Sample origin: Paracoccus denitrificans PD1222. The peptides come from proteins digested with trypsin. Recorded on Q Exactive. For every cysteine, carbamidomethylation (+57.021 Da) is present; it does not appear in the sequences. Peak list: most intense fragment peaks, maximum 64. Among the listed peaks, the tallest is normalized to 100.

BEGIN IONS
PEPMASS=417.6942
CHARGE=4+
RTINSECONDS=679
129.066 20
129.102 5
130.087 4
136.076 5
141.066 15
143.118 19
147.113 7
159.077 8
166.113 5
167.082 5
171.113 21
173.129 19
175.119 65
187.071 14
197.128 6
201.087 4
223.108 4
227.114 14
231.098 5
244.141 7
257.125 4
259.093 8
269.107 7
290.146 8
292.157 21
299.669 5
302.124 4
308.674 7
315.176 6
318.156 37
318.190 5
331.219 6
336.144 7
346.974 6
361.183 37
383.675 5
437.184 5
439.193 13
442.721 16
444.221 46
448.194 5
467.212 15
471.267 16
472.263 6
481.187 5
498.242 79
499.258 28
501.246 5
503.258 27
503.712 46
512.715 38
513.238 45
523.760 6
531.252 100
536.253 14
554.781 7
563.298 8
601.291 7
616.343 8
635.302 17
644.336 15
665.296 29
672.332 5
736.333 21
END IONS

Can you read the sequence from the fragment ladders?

A precursor at m/z 417.6942 with charge 4+ means a neutral mass of 1666.748 Da.

The y ladder begins at 19.018 (water plus a proton) and is read from the C-terminus:
y1 175.119: +156.101 = R
y2 290.146: +115.027 = D
y3 361.183: +71.037 = A
y4 498.242: +137.059 = H
y5 635.302: +137.060 = H
The whole peptide (MH+) lies 1032.45 above the last y ion, matching a stretch of undetermined residues

Series: b; read from: N-terminus; start: a proton (1.007):
b2 244.141: +243.134 = possibly D + K, or R + S
b3 315.176: +71.035 = A
b4 444.221: +129.045 = E
b5 531.252: +87.031 = S
b6 644.336: +113.084 = L/I

From b 644.336, y 635.302 and the neutral mass: 389.12 = a stretch of undetermined residues

Sequence with mass gaps: (243.134 Da)AESL(389.12 Da)HHADR. L stands for leucine or isoleucine, which have the same mass.

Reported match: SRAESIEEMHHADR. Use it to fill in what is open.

SR weighs 243.133, for the gap of 243.134.
EEM weighs 389.126, for the gap of 389.12.
Peptide mass: 1666.748 Da (calculated).

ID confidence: 0.99
Explained peaks: internal-AD-CO = 159.08; y1+ = 175.12; internal-AD = 187.07; internal-AE = 201.09; b2-NH3+ = 227.11; internal-EE-CO = 231.10; b2+ = 244.14; b5-H2O++ = 257.13; internal-EE = 259.09; internal-MH = 269.11; y2+ = 290.15; b3+ = 315.18; y5++ = 318.16; y3+ = 361.18; y6++ = 383.68; y7-H2O++ = 439.19; b4+ = 444.22; y7++ = 448.19; y4+ = 498.24; a5+ = 503.26; y8-H2O++ = 503.71; y8++ = 512.72; b5-H2O+ = 513.24; b5+ = 531.25; a6+ = 616.34; y5+ = 635.30; b6+ = 644.34